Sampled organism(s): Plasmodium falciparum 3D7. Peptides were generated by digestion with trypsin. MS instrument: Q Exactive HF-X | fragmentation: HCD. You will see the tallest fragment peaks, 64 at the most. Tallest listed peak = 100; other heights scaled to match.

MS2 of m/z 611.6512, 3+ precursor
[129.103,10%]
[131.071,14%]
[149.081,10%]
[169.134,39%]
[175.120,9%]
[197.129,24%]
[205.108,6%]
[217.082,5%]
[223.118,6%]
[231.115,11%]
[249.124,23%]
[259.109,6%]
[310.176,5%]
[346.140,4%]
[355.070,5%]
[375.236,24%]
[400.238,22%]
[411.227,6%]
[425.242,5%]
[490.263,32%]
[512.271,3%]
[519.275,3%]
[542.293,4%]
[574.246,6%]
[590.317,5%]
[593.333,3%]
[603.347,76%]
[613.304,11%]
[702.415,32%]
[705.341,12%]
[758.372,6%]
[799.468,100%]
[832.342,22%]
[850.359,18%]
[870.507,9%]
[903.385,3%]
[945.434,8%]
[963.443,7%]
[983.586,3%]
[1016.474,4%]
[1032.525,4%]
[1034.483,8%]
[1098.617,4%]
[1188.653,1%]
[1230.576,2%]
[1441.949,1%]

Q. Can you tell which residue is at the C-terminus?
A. Residue: arginine (R).

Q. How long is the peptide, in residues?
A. Its length is 16 residues.

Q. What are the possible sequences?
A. {"EFSENKDIAPVIDVTR": "99%"}

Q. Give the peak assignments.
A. 169.134 = internal PV-CO | 175.120 = y1+ | 197.129 = internal PV | 217.082 = internal SE | 249.124 = a2+ | 259.109 = b2-H2O+ | 346.140 = b3-H2O+ | 375.236 = y3+ | 400.238 = y7++ | 425.242 = internal PVID | 490.263 = y4+ | 603.347 = y5+ | 702.415 = y6+ | 799.468 = y7+ | 832.342 = b7-H2O+ | 850.359 = b7+ | 870.507 = y8+ | 945.434 = b8-H2O+ | 963.443 = b8+ | 983.586 = y9+ | 1016.474 = b9-H2O+ | 1034.483 = b9+ | 1098.617 = y10+
Probable second peptide in the scan: TLKGETTTEAVDAATAEK [z=3] - 519.275 = y5+ | 590.317 = y6+ | 705.341 = y7+ | 1032.525 = b10+